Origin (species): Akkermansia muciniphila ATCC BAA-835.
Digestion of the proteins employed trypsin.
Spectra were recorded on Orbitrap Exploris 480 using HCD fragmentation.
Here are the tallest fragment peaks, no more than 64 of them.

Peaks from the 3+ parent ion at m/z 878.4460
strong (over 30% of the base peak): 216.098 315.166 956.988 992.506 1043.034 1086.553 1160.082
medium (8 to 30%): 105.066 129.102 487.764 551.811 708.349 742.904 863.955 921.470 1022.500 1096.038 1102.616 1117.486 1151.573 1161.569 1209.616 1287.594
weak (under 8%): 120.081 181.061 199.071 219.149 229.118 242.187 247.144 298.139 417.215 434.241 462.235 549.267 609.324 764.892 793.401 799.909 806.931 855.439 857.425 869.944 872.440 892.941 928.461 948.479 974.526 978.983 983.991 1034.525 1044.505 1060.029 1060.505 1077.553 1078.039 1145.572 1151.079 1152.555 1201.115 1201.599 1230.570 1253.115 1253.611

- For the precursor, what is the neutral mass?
  2632.316 Da; that is (m/z − 1.00728) times 3.

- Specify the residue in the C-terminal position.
  Residue: lysine (K).

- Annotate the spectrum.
  120.081: immonium F, 129.102: y1-H2O, 199.071: b2-NH3, 216.098: b2, 219.149: internal-VF-CO, 229.118: internal-DI, 247.144: internal-VF, 298.139: b3-NH3, 315.166: b3, 417.215: y7²⁺, 434.241: a4, 462.235: b4, 549.267: b5, 551.811: y9²⁺, 609.324: y10²⁺, 742.904: y13²⁺, 806.931: y14²⁺, 855.439: y15-NH3²⁺, 863.955: y15²⁺, 872.440: prec-H2O³⁺, 921.470: y16²⁺, 948.479: b18-H2O²⁺, 956.988: y17²⁺, 983.991: y18-NH3²⁺, 992.506: y18²⁺, 1034.525: y19-NH3²⁺, 1043.034: y19²⁺, 1078.039: y20-NH3²⁺, 1086.553: y20²⁺, 1102.616: y9, 1151.079: y21-H2O²⁺, 1151.573: y21-NH3²⁺, 1160.082: y21²⁺, 1209.616: y22²⁺

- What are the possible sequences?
  SQVFSTAADNQPAVDIRICQGERK
Conf.: firm, 99%